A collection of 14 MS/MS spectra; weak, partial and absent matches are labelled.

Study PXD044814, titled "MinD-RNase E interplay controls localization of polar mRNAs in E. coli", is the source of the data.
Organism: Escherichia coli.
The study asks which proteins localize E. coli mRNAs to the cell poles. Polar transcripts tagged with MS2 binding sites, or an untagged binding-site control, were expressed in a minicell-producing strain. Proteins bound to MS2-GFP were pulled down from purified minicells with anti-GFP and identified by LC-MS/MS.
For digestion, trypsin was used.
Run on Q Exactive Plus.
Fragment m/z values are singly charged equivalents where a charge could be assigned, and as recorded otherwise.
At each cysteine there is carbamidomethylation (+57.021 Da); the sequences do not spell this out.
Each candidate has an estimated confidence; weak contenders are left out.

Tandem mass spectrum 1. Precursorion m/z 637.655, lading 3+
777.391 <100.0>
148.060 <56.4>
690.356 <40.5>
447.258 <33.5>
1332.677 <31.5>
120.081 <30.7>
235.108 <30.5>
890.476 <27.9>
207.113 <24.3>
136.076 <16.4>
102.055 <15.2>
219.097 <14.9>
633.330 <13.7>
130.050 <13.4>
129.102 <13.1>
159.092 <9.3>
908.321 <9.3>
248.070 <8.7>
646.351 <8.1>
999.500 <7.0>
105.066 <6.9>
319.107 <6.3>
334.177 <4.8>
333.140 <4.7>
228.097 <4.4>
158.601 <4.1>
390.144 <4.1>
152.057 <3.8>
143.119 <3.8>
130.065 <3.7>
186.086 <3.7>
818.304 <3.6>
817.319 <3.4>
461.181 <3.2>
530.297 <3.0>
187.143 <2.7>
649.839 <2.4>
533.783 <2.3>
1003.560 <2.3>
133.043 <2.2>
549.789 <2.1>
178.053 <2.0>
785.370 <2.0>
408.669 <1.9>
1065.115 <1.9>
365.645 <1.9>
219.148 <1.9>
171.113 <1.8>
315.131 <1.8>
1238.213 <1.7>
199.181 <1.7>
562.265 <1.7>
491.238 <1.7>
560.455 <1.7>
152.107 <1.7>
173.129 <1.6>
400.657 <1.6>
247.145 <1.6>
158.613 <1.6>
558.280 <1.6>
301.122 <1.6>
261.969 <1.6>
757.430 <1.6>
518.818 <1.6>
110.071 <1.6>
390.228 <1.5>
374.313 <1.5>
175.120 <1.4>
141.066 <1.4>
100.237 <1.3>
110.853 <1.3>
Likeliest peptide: AYVTLKEGQNLDFVGGAE, very likely
PTMs: none
Order taken from the database: A1-Y2, T4-D12, F13-V14
Fragment assignments: 102.055 is Imm-E, 120.081 is Imm-F, 130.050 is y1-H2O, 136.076 is Imm-Y, 148.060 is y1, 186.086 is internal GGA, 207.113 is a2, 219.097 is y2, 235.108 is b2, 315.131 is y4-H2O, 333.140 is y4, 334.177 is b3, 530.297 is b5-H2O, 1332.677 is b12

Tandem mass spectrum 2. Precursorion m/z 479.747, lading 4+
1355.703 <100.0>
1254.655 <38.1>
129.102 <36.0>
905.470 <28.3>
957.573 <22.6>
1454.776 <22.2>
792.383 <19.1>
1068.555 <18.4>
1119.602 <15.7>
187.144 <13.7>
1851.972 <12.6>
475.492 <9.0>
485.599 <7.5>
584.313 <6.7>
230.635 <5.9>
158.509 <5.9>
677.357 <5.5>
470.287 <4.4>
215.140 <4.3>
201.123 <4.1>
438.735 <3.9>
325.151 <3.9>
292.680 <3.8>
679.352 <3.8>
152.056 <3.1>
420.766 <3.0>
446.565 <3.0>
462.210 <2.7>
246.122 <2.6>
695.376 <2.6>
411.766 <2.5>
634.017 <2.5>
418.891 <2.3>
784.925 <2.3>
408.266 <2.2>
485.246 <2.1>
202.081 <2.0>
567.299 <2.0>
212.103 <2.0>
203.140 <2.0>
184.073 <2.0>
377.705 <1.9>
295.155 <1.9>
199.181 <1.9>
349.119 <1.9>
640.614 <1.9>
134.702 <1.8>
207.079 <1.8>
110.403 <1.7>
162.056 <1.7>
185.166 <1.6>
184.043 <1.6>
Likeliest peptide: M[+15.9949]SNLVTSVVKHDEERR, near certain
PTMs: oxidation on M1
Order taken from the database: M1-N3, K10-D12, E14-R16
Fragment assignments: 184.073 is internal SN-H2O, 201.123 is internal VT, 202.081 is internal SN, 207.079 is a2, 230.635 is y3++, 295.155 is y4++, 349.119 is b3, 418.891 is y10+++, 462.210 is b4, 475.492 is precursor-NH3++++, 485.246 is y7++, 485.599 is y12+++, 584.313 is y9++, 1068.555 is y8, 1254.655 is y10, 1355.703 is y11, 1454.776 is y12

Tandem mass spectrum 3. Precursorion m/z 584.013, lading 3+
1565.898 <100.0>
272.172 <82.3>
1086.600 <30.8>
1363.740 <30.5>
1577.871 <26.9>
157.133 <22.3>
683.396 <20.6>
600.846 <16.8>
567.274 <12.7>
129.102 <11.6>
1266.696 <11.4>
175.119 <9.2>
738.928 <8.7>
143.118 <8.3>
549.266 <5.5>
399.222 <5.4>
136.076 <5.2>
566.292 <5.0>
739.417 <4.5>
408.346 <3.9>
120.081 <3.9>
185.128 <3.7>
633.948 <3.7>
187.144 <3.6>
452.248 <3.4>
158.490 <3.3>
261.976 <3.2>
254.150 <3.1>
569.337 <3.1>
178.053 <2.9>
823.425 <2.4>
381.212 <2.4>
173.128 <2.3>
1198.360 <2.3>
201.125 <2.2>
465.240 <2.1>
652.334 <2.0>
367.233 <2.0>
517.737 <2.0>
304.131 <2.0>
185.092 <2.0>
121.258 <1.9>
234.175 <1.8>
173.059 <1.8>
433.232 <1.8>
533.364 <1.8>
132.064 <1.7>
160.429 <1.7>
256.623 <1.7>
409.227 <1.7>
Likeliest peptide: AISLVEETRPLLPGVR, very likely
PTMs: none
Order taken from the database: A1-I2, S3-L4, E7-G14
Fragment assignments: 157.133 is a2, 175.119 is y1, 185.128 is b2, 254.150 is b3-H2O, 367.233 is b4-H2O, 569.337 is y10++, 683.396 is y12++, 738.928 is b14++, 1266.696 is y11, 1565.898 is y14

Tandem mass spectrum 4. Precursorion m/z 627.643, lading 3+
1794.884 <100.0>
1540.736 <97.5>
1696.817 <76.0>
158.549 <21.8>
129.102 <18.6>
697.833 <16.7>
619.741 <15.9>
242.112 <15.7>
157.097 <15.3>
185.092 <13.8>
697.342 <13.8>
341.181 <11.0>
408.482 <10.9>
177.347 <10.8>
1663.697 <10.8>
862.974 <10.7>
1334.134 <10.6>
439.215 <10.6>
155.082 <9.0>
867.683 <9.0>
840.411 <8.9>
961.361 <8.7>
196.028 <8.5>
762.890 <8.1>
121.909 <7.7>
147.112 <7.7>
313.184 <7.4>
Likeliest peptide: SPGVFFDSDKGKTHSSGK, very likely
PTMs: none
Order taken from the database: S1-P2, F6-G17
Fragment assignments: 129.102 is y1-H2O, 147.112 is y1, 155.082 is internal PG, 157.097 is a2, 185.092 is b2, 242.112 is b3, 313.184 is a4, 341.181 is b4, 697.342 is y13++, 840.411 is y16-NH3++, 1540.736 is y14, 1696.817 is y16

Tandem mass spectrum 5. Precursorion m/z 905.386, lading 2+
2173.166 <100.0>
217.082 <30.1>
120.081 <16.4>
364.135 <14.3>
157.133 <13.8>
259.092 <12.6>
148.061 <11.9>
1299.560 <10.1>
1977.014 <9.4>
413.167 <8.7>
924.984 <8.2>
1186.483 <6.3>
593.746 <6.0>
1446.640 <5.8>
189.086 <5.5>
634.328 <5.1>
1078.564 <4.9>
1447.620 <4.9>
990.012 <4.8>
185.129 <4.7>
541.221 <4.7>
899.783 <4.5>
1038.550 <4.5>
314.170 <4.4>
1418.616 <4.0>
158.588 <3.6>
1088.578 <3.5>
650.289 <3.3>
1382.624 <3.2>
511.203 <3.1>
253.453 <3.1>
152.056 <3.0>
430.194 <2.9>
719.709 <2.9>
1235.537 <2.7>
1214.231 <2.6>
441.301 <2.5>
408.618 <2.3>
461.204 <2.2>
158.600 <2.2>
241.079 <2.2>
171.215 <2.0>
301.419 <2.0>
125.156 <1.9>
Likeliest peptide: ALEM[+15.9949]IDMHGGDLFSEE, very likely
PTMs: oxidation on M4
Order taken from the database: A1-L2, I5-D11, S14-E15
Fragment assignments: 120.081 is Imm-F, 148.061 is y1, 157.133 is a2, 185.129 is b2, 259.092 is y2-H2O, 314.170 is b3, 364.135 is y3, 461.204 is b4, 511.203 is y4, 593.746 is b11++, 650.289 is b12++, 1186.483 is b11, 1299.560 is b12, 1446.640 is b13

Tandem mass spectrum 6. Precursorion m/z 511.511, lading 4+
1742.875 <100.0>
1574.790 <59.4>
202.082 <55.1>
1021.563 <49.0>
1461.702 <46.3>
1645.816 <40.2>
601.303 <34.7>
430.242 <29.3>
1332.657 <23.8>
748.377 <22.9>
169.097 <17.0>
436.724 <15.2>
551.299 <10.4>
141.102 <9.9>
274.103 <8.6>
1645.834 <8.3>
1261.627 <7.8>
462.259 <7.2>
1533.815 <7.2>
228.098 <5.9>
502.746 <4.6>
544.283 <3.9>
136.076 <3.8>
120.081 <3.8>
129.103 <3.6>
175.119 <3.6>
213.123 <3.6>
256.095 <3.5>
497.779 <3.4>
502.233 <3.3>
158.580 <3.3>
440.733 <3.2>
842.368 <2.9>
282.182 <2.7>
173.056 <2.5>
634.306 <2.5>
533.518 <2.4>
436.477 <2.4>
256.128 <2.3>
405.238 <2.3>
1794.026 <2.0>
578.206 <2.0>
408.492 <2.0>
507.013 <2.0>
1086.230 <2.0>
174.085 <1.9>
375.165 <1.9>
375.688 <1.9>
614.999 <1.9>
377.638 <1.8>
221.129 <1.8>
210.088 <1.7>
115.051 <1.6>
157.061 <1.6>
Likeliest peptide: SNVPALEACPQKRGVCTR, near certain
PTMs: only the fixed ones
Order taken from the database: S1-N2, P10-T17
Fragment assignments: 141.102 is internal PA-CO, 169.097 is internal PA, 174.085 is a2, 175.119 is y1, 202.082 is b2, 210.088 is y3-NH3++, 282.182 is internal PAL, 436.477 is y15++++, 507.013 is precursor-H2O++++, 551.299 is y9++, 1261.627 is y10, 1332.657 is y11, 1461.702 is y12, 1574.790 is y13, 1645.834 is y14, 1742.875 is y15

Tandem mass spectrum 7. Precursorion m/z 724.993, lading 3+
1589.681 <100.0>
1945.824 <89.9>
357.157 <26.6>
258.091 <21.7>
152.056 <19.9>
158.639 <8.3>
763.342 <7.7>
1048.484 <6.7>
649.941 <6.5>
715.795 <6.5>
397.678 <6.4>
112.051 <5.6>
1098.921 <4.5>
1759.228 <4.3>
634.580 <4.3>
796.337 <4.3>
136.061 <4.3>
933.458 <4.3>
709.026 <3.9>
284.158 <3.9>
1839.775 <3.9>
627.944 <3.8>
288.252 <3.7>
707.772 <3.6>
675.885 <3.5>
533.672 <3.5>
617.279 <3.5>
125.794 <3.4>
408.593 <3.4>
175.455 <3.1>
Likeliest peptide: AGVPCVPGSDGPLGDDM[+15.9949]DKNR, toss-up
Fragment assignments: 258.091 is internal PC, 357.157 is internal VPC, 397.678 is y6++, 617.279 is y11++, 1589.681 is y15, 1945.824 is y18

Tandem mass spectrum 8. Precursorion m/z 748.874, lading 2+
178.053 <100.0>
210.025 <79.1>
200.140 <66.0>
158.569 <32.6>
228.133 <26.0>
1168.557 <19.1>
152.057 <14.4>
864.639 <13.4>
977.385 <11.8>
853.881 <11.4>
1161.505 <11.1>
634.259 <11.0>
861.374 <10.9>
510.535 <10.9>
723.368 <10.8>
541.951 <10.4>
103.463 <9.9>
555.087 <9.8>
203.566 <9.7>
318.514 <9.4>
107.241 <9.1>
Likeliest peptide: NLTSQMVEYGQVK, very likely
PTMs: none
Order taken from the database: N1-L2, S4-V7, E8-K13
Fragment assignments: 200.140 is a2, 228.133 is b2, 723.368 is y6, 1168.557 is y10

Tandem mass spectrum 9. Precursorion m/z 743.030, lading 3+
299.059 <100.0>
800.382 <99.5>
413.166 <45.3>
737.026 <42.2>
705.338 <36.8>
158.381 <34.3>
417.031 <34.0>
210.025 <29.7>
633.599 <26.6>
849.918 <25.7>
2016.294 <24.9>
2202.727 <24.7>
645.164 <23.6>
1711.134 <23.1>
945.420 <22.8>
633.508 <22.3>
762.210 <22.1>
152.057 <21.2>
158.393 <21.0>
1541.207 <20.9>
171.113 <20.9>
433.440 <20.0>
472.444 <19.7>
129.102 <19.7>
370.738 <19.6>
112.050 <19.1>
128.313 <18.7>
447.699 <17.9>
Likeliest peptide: QSDVVVAVVGEAQGMAHEASSR, toss-up
Fragment assignments: 413.166 is b4-NH3, 737.026 is precursor-H2O+++, 800.382 is y16++, 849.918 is y17++, 945.420 is y9

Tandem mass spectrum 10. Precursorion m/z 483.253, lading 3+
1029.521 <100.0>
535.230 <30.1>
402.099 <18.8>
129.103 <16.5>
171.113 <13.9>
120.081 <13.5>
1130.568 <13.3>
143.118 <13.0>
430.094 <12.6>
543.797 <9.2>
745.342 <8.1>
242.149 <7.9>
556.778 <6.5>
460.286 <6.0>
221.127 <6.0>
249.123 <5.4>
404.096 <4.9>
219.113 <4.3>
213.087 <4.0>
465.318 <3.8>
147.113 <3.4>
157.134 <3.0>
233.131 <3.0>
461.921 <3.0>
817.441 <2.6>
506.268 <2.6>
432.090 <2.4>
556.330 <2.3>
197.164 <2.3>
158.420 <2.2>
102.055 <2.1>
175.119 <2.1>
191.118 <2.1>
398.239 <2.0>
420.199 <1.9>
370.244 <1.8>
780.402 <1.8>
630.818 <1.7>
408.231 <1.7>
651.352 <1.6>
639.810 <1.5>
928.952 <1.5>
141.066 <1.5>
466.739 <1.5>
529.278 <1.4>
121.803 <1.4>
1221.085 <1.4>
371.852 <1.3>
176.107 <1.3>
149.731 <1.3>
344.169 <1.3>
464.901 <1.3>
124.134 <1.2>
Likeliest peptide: VAFTPDEEVGKGAK, near certain
PTMs: none
Order taken from the database: V1-A2, E7-V9, G10-A13
Fragment assignments: 102.055 is Imm-E, 120.081 is Imm-F, 129.103 is y1-H2O, 143.118 is a2, 147.113 is y1, 171.113 is b2, 191.118 is internal AF-CO, 213.087 is internal PD, 219.113 is internal AF, 221.127 is internal FT-CO, 249.123 is internal FT, 460.286 is y5, 466.739 is y9++, 556.778 is y11-H2O++, 817.441 is y8, 1029.521 is y10, 1130.568 is y11

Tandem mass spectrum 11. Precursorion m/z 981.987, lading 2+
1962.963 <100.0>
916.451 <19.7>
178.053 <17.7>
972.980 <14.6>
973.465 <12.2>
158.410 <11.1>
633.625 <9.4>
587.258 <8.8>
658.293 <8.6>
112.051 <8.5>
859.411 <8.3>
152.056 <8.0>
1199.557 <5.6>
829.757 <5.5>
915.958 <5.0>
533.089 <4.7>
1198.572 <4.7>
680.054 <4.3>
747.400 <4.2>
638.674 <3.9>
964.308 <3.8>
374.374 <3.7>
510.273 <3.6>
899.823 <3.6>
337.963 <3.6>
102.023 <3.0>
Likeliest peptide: SFSHQAGASSKQPALGYLN, very likely
PTMs: none
Order taken from the database: S1-Q5, G7-Q12, P13-Y17
Fragment assignments: 587.258 is b5, 658.293 is b6, 747.400 is y7, 859.411 is b17++, 915.958 is b18++, 972.980 is precursor-H2O++, 973.465 is precursor-NH3++, 1198.572 is b12-H2O, 1199.557 is b12-NH3, 1962.963 is precursor

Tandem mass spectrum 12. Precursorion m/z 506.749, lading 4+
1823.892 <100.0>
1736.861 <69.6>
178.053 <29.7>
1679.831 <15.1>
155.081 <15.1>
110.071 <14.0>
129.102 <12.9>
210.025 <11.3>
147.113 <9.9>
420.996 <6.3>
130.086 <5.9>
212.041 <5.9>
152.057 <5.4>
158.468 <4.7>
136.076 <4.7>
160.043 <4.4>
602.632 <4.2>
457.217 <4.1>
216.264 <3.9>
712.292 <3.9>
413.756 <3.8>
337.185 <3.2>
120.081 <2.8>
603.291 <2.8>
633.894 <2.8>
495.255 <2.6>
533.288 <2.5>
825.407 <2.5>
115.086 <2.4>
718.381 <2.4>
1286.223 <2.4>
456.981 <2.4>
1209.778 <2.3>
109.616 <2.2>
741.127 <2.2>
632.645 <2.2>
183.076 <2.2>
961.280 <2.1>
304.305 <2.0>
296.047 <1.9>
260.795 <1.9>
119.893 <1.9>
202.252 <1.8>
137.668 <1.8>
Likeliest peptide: EASGEDLLRRPEMTYEK, very likely
PTMs: none
Order taken from the database: E1-A2, E5-E16
Fragment assignments: 129.102 is y1-H2O, 130.086 is y1-NH3, 136.076 is Imm-Y, 147.113 is y1, 183.076 is b2-H2O, 1679.831 is y13, 1736.861 is y14, 1823.892 is y15

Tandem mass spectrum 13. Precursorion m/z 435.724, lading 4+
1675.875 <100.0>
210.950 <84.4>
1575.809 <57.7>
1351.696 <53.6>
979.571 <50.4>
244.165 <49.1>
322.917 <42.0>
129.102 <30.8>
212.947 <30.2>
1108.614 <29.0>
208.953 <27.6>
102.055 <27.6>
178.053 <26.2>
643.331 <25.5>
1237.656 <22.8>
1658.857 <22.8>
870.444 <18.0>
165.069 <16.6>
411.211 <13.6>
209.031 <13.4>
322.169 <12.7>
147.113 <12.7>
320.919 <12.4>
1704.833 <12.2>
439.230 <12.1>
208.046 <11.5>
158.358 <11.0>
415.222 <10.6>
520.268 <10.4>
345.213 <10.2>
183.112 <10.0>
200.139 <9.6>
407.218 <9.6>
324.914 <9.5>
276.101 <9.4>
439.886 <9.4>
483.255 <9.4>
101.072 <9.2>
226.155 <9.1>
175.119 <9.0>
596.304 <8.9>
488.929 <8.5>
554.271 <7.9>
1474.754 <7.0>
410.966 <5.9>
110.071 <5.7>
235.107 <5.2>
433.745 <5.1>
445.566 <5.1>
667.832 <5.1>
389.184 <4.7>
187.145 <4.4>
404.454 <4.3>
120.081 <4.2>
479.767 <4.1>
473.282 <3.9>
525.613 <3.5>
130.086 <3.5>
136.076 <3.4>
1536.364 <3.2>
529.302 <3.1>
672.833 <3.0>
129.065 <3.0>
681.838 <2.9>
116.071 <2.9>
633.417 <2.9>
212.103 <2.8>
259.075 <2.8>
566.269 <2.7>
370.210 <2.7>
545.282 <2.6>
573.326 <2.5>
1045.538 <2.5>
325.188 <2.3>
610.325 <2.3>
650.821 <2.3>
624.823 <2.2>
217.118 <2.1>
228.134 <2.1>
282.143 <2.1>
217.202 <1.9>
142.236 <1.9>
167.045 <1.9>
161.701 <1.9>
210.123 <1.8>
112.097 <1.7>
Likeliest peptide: M[+15.9949]QLNEELRHEVTPK, near certain
PTMs: oxidation on M1
Order taken from the database: M1-Q2, R8-H9, E10-V11
Fragment assignments: 101.072 is Imm-Q, 102.055 is Imm-E, 110.071 is Imm-H, 129.102 is y1-H2O, 130.086 is y1-NH3, 147.113 is y1, 212.103 is b2-CH4SO, 226.155 is y2-H2O, 244.165 is y2, 259.075 is b2-NH3, 276.101 is b2, 325.188 is b3-CH4SO, 345.213 is y3, 370.210 is y9+++, 389.184 is b3, 433.745 is y7++, 439.230 is b4-CH4SO, 488.929 is y12+++, 573.326 is y5, 610.325 is y10-H2O++, 667.832 is y11-NH3++, 870.444 is precursor++, 979.571 is y8, 1108.614 is y9, 1237.656 is y10, 1351.696 is y11, 1575.809 is y13-NH3

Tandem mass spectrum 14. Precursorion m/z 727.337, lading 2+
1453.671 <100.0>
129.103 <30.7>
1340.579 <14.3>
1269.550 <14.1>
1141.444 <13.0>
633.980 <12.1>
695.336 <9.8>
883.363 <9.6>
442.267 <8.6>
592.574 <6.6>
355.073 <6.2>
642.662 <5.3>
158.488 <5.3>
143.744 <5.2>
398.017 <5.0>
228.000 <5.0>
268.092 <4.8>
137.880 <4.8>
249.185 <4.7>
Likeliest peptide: IAKEEMATEM[+15.9949]ER, toss-up; or IAKEEM[+15.9949]ATEMER, toss-up
Fragment assignments (top candidate): 442.267 is b4, 695.336 is precursor-CH4SO++, 883.363 is y7, 1141.444 is y9, 1269.550 is y10, 1340.579 is y11, 1453.671 is precursor